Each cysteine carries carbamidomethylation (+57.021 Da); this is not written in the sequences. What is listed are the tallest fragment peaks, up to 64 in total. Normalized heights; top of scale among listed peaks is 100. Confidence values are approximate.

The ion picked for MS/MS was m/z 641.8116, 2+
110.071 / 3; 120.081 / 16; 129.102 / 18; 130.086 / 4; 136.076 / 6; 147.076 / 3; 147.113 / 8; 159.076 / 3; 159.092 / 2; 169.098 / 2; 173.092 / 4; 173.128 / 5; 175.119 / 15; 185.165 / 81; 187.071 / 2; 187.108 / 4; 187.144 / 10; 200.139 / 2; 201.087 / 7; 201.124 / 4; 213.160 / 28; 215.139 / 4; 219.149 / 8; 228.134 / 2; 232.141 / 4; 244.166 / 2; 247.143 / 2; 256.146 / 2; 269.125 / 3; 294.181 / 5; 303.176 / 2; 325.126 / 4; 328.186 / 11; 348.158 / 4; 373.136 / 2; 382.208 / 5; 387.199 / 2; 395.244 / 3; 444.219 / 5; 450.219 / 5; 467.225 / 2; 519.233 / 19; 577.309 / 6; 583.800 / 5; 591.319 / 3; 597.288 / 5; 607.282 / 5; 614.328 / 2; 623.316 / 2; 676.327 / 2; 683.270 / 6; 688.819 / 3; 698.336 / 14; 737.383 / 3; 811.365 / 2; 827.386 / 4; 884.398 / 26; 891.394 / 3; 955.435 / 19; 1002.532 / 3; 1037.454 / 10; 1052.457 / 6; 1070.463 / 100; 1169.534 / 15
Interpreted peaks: y1 +K (147.113), y4 +SSE (450.219), y5 +F (597.288), y6 +T (698.336), y8 +GE (884.398), y9 +A (955.435), y10 +D (1070.463), y11 +V (1169.534), b2 +IV (213.160), b3 +D (328.186), y1-18 (129.102), y1-17 (130.086), y10-18 (1052.457), a2 (185.165), int. DA-28 (159.076), int. DA (187.071), int. DAGE (373.136), imm F (120.081)
First choice: IVDAGETFSSEK (prob. 99%)
PTMs: none; Elemental formula: C55H87N13O22; Calculated mass: 1281.6089 Da; Precursor error: -0.2 ppm; Matched intensity: 64%; Cleavages seen: 8 of 11; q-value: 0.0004; Source protein: Nuclear pore complex protein gp210b (Nbgp210b, W6JLZ0); Position in protein: 598-609; Neutral mass: 1281.609 Da; Order not shown by the fragments: G5-E6, S9-E11

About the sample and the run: Organism(s): Nicotiana benthamiana. Experimental condition: material: leaf nuclear fractions and isolated Cajal bodies; extract: fluorescence-activated sorted nuclei and particles, crosslink reversed; method: label-free, Orbitrap Exploris 480, top20 HCD; pooled peak list. Digestion of the proteins employed trypsin. Processing: isotope clusters collapsed and converted to charge 1; other peaks left as measured.